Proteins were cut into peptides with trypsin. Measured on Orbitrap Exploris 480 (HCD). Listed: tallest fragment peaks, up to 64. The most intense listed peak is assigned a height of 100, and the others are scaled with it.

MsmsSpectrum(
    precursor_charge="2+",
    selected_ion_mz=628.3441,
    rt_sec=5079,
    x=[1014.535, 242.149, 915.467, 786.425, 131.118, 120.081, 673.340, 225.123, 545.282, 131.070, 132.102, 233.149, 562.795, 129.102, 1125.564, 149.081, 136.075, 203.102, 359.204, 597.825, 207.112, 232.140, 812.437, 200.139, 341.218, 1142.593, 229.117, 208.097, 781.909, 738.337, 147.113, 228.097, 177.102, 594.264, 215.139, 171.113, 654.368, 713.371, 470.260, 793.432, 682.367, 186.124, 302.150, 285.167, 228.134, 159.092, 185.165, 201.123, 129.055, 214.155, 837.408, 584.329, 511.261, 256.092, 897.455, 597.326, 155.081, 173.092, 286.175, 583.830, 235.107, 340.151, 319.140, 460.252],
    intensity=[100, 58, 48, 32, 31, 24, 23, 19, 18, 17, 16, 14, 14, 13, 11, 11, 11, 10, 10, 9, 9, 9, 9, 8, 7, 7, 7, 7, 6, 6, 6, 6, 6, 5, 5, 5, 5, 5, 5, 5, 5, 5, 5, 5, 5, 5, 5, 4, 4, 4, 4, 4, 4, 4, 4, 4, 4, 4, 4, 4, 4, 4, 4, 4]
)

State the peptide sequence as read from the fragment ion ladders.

The precursor has m/z 628.3441 and charge 2+, which gives a neutral mass of 1254.674 Da.

From a start of water plus a proton (19.018), the y ions read from the C-terminal end:
y2 203.102: +184.084 = possibly P + S
y3 359.204: +156.102 = R
y4 545.282: +186.078 = W
y5 673.340: +128.058 = Q
y6 786.425: +113.085 = L/I
y7 915.467: +129.042 = E
y8 1014.535: +99.068 = V
y9 1142.593: +128.058 = Q
The gap from the last y ion to the whole peptide (MH+) is 113.09, which corresponds to L/I

b ions read from the N-terminal end; the starting point is a proton (1.007):
b2 242.149: +241.142 = possibly L/I + Q
b3 341.218: +99.069 = V
b4 470.260: +129.042 = E

Sequence with mass gaps: LQVELQWR(184.084 Da). L stands for leucine or isoleucine, which have the same mass.

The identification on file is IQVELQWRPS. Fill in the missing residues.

PS accounts for the 184.084 gap (calc. 184.085).
The peptide's calculated mass is 1254.672 Da.

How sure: 99%
Matched peaks: 1014.535 -> y8, 242.149 -> b2, 915.467 -> y7, 786.425 -> y6, 673.340 -> y5, 225.123 -> b2-17, 545.282 -> y4, 562.795 -> y9-18^2, 1125.564 -> y9-17, 203.102 -> y2, 359.204 -> y3, 200.139 -> internal-QV-28, 341.218 -> b3, 1142.593 -> y9, 229.117 -> internal-VE, 470.260 -> b4, 228.134 -> internal-QV, 159.092 -> imm. W, 201.123 -> internal-VE-28, 214.155 -> a2, 584.329 -> internal-LQWR, 897.455 -> y7-18